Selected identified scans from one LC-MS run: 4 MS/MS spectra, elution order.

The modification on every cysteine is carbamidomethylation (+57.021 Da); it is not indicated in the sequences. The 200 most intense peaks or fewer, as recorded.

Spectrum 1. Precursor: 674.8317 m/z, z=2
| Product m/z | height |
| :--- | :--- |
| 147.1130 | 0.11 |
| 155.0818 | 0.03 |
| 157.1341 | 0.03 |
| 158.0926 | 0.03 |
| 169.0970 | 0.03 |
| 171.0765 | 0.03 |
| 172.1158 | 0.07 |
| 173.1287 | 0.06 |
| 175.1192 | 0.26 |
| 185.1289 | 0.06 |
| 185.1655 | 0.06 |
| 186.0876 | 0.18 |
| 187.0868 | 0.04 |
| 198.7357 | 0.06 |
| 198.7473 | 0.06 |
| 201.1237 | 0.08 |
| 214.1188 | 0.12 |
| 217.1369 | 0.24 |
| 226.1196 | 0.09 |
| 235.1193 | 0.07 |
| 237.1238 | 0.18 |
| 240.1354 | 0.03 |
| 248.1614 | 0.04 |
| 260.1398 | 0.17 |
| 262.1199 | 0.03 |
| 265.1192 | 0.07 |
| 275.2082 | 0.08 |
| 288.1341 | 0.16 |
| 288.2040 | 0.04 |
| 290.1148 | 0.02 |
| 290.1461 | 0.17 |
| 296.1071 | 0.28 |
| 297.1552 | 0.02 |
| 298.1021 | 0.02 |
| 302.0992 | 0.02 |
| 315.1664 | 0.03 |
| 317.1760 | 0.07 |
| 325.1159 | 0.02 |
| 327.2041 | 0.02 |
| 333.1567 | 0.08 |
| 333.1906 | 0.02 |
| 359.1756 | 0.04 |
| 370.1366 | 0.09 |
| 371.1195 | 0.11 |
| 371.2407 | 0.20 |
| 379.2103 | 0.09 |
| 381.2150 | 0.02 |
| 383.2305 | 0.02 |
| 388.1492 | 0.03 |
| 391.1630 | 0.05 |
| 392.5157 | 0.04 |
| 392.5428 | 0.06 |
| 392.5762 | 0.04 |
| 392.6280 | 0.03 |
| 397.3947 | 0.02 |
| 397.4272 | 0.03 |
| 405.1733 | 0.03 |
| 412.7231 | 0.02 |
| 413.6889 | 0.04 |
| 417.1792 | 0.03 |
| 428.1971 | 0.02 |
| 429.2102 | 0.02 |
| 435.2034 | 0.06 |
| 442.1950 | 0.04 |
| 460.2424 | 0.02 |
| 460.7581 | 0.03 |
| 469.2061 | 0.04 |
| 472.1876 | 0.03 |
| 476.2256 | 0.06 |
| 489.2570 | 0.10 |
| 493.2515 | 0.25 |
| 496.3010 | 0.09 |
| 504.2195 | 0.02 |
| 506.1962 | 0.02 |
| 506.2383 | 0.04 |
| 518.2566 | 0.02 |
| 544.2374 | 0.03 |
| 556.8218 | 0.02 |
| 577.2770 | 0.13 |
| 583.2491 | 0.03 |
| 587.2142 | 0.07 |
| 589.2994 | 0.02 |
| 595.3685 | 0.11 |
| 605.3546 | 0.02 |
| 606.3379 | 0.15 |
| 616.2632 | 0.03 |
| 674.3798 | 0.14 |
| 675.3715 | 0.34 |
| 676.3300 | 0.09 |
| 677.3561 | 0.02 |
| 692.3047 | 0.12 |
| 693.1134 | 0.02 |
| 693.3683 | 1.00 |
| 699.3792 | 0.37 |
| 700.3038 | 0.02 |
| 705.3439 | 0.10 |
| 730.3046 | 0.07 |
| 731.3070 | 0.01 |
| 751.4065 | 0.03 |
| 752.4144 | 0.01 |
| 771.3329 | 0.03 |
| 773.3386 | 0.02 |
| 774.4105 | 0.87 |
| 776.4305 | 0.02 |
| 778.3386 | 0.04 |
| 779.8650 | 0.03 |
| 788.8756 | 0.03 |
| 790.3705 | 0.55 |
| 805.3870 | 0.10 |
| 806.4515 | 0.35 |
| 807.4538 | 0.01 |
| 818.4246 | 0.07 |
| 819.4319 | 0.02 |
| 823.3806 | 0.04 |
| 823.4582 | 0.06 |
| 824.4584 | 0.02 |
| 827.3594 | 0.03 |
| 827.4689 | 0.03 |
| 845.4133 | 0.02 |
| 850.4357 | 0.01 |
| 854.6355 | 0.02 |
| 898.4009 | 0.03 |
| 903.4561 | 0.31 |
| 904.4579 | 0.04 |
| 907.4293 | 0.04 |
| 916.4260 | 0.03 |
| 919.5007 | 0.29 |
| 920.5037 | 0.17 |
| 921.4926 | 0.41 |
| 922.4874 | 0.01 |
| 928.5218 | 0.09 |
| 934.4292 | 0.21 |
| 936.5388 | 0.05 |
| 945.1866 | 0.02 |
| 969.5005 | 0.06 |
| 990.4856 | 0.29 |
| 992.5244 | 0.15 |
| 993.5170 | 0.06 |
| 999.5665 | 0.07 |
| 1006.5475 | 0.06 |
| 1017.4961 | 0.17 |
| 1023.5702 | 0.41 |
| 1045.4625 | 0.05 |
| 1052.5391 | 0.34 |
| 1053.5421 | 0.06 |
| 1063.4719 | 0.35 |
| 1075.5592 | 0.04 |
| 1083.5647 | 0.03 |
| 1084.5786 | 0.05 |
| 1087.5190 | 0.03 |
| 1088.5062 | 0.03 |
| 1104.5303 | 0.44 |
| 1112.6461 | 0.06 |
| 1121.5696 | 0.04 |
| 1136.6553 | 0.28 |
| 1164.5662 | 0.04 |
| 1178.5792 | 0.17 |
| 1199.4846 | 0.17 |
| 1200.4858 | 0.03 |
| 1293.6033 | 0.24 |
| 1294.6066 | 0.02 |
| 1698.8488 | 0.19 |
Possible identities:
1. MLNSINSAIDDR (0.99)
Fragment ions: 790.3705 -> y_7, 1104.5303 -> y_10, 903.4561 -> y_8, 990.4856 -> y_9, 175.1192 -> y_1, 217.1369 -> a_2, 290.1461 -> y_2, 904.4579 -> y_8 M+1, 359.1756 -> b_3, 388.1492 -> y_3-NH3, 158.0926 -> y_1-NH3, 405.1733 -> y_3, 773.3386 -> y_7-NH3, 589.2994 -> y_5, 518.2566 -> y_4, 428.1971 -> b_4-H2O
Further peaks fit a co-eluting peptide: TWEELDAACQK [z=2] - 147.1130 -> y_1, 288.1341 -> b_2, 417.1792 -> b_3, 435.2034 -> y_3, 506.2383 -> y_4, 577.2770 -> y_5, 692.3047 -> y_6, 805.3870 -> y_7, 934.4292 -> y_8, 1063.4719 -> y_9

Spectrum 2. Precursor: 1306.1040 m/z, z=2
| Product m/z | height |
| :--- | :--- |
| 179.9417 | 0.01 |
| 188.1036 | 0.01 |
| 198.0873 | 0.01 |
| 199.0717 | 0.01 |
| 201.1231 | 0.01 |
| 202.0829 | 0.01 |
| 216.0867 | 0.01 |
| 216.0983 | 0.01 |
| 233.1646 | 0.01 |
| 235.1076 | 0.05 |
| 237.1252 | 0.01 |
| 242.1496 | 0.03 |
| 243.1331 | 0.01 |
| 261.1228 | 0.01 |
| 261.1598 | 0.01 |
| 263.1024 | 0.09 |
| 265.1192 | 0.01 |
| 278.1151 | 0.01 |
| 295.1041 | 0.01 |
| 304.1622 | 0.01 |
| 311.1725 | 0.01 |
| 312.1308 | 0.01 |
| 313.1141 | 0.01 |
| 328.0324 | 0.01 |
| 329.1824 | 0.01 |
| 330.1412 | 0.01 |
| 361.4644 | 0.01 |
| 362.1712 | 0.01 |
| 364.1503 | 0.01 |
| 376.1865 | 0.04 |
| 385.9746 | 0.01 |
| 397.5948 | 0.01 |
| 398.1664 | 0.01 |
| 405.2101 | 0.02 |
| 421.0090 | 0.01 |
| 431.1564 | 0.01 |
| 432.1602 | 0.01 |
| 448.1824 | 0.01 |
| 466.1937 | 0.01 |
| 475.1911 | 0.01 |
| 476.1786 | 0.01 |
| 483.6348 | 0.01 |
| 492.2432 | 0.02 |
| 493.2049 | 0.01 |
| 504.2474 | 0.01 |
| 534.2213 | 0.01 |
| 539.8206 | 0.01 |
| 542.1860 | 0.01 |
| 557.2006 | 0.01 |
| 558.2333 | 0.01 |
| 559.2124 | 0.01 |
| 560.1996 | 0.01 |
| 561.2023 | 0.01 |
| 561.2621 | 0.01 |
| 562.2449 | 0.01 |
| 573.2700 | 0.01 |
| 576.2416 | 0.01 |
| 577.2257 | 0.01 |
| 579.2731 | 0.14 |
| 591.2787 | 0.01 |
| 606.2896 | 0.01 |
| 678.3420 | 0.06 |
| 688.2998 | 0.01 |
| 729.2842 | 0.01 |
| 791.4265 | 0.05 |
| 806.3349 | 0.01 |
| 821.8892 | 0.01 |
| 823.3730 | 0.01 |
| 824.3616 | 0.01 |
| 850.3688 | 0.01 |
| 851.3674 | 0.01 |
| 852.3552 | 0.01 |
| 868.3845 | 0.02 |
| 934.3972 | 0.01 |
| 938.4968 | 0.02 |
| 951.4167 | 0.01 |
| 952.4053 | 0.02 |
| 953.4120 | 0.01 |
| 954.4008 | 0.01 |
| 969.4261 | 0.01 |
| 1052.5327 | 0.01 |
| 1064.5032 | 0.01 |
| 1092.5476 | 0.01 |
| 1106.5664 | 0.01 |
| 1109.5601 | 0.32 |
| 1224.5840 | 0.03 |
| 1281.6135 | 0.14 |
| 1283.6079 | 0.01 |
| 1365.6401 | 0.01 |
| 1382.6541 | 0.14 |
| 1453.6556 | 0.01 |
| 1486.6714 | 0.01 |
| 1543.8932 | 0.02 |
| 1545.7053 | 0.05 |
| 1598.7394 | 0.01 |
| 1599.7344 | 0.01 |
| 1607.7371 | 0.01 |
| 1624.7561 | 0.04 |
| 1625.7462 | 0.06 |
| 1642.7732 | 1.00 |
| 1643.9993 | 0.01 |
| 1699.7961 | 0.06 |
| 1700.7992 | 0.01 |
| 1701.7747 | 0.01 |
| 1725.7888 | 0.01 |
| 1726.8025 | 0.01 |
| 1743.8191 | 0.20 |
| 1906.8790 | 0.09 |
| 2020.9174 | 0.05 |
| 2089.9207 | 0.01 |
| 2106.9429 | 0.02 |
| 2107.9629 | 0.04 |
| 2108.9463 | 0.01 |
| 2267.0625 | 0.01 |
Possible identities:
1. DFIQSNYTPYTGDGNFLVSSTER (0.99)
Fragment ions: 1642.7732 -> y_15, 1109.5601 -> y_10, 1743.8191 -> y_16, 579.2731 -> y_5, 1281.6135 -> y_12, 1382.6541 -> y_13, 263.1024 -> b_2, 1906.8790 -> y_17, 678.3420 -> y_6, 1625.7462 -> y_15-NH3, 791.4265 -> y_7, 1545.7053 -> y_14, 2020.9174 -> y_18, 235.1076 -> a_2, 376.1865 -> b_3, 1624.7561 -> y_15-H2O, 2107.9629 -> y_19, 1224.5840 -> y_11, 242.1496 -> internal IQ, 492.2432 -> y_4, 868.3845 -> b_7, 938.4968 -> y_8, 952.4053 -> b_8-NH3, 405.2101 -> y_3, 591.2787 -> b_5, 216.0983 -> internal QS, 312.1308 -> internal QSN-H2O, 504.2474 -> b_4, 821.8892 -> y_15++, 1365.6401 -> y_13-NH3, 493.2049 -> internal QSNY, 1726.8025 -> y_16-NH3, 330.1412 -> internal QSN, 534.2213 -> internal PYTGD, 202.0829 -> internal SN, 1052.5327 -> y_9, 304.1622 -> y_2, 311.1725 -> internal IQS-H2O, 561.2621 -> y_5-H2O, 951.4167 -> b_8-H2O, 850.3688 -> b_7-H2O, 969.4261 -> b_8, 466.1937 -> internal SNYT, 688.2998 -> b_6-NH3, 573.2700 -> b_5-H2O, 562.2449 -> y_5-NH3, 265.1192 -> internal YT, 198.0873 -> internal QS-H2O, 261.1598 -> internal FI, 329.1824 -> internal IQS, 233.1646 -> internal FI-CO, 362.1712 -> internal YTP, 261.1228 -> internal PY, 278.1151 -> internal NY, 188.1036 -> internal QS-CO, 237.1252 -> internal YT-CO, 953.4120 -> b_8-NH3 M+1

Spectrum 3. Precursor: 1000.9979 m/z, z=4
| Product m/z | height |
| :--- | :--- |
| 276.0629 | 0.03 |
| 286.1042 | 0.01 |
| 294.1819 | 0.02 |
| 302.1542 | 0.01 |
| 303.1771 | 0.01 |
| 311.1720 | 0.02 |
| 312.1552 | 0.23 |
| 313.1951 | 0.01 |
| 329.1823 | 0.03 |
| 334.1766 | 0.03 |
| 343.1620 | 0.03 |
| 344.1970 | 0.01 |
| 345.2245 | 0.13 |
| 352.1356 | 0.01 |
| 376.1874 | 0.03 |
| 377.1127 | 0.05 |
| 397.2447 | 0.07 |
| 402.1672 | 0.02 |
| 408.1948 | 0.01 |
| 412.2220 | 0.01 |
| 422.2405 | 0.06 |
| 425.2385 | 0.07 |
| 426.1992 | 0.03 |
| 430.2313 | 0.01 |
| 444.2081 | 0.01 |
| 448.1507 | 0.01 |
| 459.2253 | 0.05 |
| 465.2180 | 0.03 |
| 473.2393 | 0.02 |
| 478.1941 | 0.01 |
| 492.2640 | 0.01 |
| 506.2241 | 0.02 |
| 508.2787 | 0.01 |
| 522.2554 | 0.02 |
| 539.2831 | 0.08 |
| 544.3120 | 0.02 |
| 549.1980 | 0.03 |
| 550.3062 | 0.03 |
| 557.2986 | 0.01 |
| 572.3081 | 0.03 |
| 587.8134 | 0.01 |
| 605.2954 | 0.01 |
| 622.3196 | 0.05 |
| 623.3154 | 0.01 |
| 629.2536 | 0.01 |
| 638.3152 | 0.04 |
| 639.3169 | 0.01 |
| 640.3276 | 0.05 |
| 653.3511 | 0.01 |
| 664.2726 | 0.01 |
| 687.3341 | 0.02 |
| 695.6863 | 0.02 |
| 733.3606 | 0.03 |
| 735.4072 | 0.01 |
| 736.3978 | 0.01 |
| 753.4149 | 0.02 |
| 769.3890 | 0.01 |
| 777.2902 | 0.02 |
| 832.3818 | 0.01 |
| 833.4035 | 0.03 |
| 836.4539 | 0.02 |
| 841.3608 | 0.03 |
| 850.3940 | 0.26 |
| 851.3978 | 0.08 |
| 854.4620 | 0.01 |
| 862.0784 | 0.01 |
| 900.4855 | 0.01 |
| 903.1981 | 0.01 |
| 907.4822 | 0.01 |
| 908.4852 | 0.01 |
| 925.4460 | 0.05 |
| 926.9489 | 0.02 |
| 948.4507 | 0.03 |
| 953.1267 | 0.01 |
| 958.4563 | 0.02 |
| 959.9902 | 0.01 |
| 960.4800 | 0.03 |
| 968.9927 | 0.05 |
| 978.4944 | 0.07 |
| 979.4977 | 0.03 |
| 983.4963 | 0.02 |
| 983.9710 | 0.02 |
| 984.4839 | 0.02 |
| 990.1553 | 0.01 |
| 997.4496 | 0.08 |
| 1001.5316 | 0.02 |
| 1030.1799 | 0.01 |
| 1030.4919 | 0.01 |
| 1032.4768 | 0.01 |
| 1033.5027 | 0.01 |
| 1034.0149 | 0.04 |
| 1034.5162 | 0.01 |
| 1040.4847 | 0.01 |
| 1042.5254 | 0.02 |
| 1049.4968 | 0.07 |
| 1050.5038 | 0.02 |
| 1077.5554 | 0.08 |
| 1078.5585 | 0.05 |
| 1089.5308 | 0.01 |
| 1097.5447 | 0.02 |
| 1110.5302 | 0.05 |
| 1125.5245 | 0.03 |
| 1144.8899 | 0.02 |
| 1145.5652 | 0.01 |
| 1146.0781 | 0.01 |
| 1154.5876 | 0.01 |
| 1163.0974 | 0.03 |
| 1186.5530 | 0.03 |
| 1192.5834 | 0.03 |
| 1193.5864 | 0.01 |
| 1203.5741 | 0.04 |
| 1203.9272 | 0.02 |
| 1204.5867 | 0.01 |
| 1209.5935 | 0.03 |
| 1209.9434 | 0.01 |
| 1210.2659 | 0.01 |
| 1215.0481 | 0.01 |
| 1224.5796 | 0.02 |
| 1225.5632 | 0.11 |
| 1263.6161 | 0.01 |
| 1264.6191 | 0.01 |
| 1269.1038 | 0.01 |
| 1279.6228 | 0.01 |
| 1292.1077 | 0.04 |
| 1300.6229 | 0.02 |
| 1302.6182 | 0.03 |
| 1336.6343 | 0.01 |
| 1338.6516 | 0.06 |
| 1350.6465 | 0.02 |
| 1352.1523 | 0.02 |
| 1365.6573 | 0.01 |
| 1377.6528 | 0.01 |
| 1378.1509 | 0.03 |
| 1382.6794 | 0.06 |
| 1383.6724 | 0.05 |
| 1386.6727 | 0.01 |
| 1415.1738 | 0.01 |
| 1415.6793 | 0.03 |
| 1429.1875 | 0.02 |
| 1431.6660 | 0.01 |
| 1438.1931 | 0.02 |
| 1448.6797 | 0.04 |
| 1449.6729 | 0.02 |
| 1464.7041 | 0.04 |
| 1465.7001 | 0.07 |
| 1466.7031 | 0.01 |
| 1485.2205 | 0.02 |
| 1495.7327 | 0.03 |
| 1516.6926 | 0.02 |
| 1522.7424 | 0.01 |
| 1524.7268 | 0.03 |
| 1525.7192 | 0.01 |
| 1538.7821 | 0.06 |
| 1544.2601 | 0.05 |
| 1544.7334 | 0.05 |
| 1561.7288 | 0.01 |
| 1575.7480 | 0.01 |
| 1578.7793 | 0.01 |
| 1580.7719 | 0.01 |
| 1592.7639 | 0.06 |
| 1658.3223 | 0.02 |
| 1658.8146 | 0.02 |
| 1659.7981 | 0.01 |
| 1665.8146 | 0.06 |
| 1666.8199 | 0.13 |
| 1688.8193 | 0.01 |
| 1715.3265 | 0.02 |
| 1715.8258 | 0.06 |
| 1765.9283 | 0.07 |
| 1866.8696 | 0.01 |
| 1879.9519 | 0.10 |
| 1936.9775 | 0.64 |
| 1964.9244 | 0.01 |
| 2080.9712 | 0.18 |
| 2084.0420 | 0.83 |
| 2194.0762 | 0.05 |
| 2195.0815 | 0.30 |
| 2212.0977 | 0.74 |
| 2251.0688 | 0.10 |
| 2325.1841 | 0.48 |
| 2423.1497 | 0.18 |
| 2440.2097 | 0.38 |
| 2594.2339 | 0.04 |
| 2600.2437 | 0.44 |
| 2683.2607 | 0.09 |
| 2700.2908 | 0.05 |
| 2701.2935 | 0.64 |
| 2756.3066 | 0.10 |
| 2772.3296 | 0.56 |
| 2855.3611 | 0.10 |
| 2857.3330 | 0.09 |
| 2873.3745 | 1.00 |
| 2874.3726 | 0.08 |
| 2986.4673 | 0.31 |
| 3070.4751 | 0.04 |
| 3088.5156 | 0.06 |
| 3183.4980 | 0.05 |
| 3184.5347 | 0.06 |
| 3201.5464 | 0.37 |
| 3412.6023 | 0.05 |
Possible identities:
1. VEFPVDINTLTATCDIQFGNVQRPVHTNTSWDVAR (0.99)
Fragment ions: 2873.3745 -> y_25, 2084.0420 -> y_18, 2212.0977 -> y_19, 2701.2935 -> y_23, 1936.9775 -> y_17, 2772.3296 -> y_24, 2325.1841 -> y_20, 2600.2437 -> y_22, 2440.2097 -> y_21, 3201.5464 -> y_28, 2986.4673 -> y_26, 2195.0815 -> y_19-NH3, 312.1552 -> internal PVD, 345.2245 -> y_3, 2855.3611 -> y_25-H2O, 1879.9519 -> y_16, 2683.2607 -> y_23-H2O, 2874.3726 -> y_25 M+1, 539.2831 -> internal PVDIN, 1049.4968 -> y_9, 425.2385 -> internal PVDI, 1538.7821 -> y_13, 1382.6794 -> y_12, 1715.8258 -> y_30++ M+1, 1592.7639 -> y_28-NH3++, 1544.2601 -> y_27++, 459.2253 -> internal FPVD, 2194.0762 -> y_19-H2O, 640.3276 -> internal PVDINT, 1383.6724 -> y_12 M+1, 1544.7334 -> b_14-NH3, 377.1127 -> internal TCD, 968.9927 -> y_17++, 1292.1077 -> y_22-NH3++, 3070.4751 -> y_27-NH3, 1034.0149 -> y_18-NH3++, 1378.1509 -> y_24-NH3++, 276.0629 -> internal CD, 948.4507 -> y_8, 329.1823 -> internal INT, 376.1874 -> b_3, 343.1620 -> internal DIN, 572.3081 -> b_5, 1163.0974 -> y_20++, 960.4800 -> y_17-NH3++, 1186.5530 -> y_10, 733.3606 -> y_6, 958.4563 -> y_25+++, 1715.3265 -> y_30++, 1042.5254 -> y_18++, 1485.2205 -> y_26-NH3++, 1097.5447 -> y_19-H2O++, 311.1720 -> internal INT-H2O, 687.3341 -> b_6, 1300.6229 -> y_22++, 544.3120 -> a_5, 1050.5038 -> y_9 M+1, 473.2393 -> b_4, 448.1507 -> internal ATCD, 959.9902 -> y_17-H2O++, 1154.5876 -> y_20-NH3++, 430.2313 -> internal NTLT, 1034.5162 -> y_18-NH3++ M+1, 1032.4768 -> y_9-NH3, 1386.6727 -> y_24++, 444.2081 -> internal DINT, 1365.6573 -> y_12-NH3, 344.1970 -> internal FPV, 1377.6528 -> y_24-H2O++
Further peaks fit a co-eluting peptide: MLYGLGDGLNNWSINSADVKPDTDGAFK [z=3] - 294.1819 -> y_2, 408.1948 -> b_3, 422.2405 -> y_4, 465.2180 -> b_4, 638.3152 -> y_6, 850.3940 -> y_8, 978.4944 -> y_9, 1077.5554 -> y_10, 1192.5834 -> y_11, 1263.6161 -> y_12, 1350.6465 -> y_13, 1464.7041 -> y_14, 1964.9244 -> y_18

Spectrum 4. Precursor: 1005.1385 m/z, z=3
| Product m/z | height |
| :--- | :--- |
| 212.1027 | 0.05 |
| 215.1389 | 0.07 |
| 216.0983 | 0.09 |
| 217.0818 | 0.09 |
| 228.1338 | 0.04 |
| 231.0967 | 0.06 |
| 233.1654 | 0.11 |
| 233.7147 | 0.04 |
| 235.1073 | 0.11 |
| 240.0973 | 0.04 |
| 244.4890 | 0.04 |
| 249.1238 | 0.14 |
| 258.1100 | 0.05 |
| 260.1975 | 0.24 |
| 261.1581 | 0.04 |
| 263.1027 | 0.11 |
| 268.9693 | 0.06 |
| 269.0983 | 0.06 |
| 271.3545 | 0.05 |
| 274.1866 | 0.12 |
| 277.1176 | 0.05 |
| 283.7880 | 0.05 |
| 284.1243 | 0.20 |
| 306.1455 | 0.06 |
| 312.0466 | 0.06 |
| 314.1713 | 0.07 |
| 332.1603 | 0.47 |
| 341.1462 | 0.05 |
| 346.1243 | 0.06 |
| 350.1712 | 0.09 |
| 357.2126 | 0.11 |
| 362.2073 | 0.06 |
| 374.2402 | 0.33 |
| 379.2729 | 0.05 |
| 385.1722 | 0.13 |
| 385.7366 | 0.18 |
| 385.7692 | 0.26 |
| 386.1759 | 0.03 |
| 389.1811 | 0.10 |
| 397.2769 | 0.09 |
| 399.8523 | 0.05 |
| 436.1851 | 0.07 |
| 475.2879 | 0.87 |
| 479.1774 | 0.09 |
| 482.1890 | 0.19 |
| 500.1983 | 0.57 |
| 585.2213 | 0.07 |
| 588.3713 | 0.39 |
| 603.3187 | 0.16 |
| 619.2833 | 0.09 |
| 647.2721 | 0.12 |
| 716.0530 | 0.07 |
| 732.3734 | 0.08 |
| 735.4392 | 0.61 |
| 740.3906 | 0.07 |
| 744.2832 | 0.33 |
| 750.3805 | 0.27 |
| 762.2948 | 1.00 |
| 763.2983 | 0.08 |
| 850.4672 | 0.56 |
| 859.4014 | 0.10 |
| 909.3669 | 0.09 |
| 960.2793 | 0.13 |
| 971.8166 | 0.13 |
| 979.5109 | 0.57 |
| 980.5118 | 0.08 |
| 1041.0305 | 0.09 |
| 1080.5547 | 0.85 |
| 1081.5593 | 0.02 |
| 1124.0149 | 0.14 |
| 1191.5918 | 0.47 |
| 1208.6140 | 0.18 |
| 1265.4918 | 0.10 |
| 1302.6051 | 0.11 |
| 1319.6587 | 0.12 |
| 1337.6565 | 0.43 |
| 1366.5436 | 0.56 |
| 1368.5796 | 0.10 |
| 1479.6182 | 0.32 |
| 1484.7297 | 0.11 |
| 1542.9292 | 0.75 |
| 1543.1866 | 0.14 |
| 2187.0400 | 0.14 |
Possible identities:
1. TTFLTGFPGETDFDFEQTEDFLTNLK (0.90)
Fragment ions: 475.2879 -> y_4, 1080.5547 -> y_9, 735.4392 -> y_6, 979.5109 -> y_8, 500.1983 -> internal PGETD, 850.4672 -> y_7, 1191.5918 -> y_10-NH3, 332.1603 -> b_3-H2O, 1337.6565 -> y_11, 588.3713 -> y_5, 374.2402 -> y_3, 750.3805 -> b_7-H2O, 260.1975 -> y_2, 284.1243 -> internal PGE, 1208.6140 -> y_10, 603.3187 -> b_6-H2O, 249.1238 -> internal TF, 385.1722 -> internal PGET, 1319.6587 -> y_11-H2O, 647.2721 -> internal PGETDF, 263.1027 -> internal DF, 235.1073 -> internal DF-CO, 357.2126 -> y_3-NH3, 1484.7297 -> y_12, 233.1654 -> internal FL-CO, 350.1712 -> b_3, 216.0983 -> internal TN, 479.1774 -> internal TDFD, 217.0818 -> internal TD, 980.5118 -> y_8 M+1, 215.1389 -> internal LT, 362.2073 -> internal TFL, 306.1455 -> internal TGF, 231.0967 -> internal ET, 346.1243 -> internal ETD, 277.1176 -> internal FE, 258.1100 -> internal EQ, 228.1338 -> internal NL, 261.1581 -> internal FL, 240.0973 -> internal EQ-H2O, 386.1759 -> internal PGET M+1, 1081.5593 -> y_9 M+1

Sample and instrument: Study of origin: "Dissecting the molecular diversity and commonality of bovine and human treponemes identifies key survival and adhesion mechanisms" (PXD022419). Experimental condition: organism: Treponema phagedenis; material: cell pellet. The digesting enzyme was trypsin. The experiment used Q Exactive as its mass spectrometer.